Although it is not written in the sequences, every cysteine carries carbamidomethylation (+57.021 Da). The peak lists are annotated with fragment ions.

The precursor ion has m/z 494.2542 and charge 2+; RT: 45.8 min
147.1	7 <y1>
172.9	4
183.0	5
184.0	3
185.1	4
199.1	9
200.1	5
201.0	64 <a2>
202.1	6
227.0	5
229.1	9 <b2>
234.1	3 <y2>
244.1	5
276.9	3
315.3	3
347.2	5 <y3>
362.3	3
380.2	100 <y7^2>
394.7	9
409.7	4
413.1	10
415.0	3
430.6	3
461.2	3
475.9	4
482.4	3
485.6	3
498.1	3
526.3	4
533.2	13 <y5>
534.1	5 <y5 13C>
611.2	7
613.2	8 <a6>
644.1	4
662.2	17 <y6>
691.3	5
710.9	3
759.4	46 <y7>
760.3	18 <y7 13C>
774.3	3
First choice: DLPEGELSK
Est. probability: 99%
Next best: none
Formula: C42H70N10O17 | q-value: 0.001 | Protein match: Ribonuclease 3 (rnc, D6GTV2) | Protein positions: 67-75 | Species: Filifactor alocis | Measured neutral mass: 986.494 Da

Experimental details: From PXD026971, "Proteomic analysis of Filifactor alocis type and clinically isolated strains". Sample origin: Filifactor alocis. Experimental condition: material: cells; medium: fastidious anaerobe agar; time: 3 days; extract: tryptic digest (PreOmics iST). The proteins were cleaved with trypsin. Run on Orbitrap Fusion, fragmented with HCD. Low-resolution MS/MS; allow 0.5 m/z on fragment masses.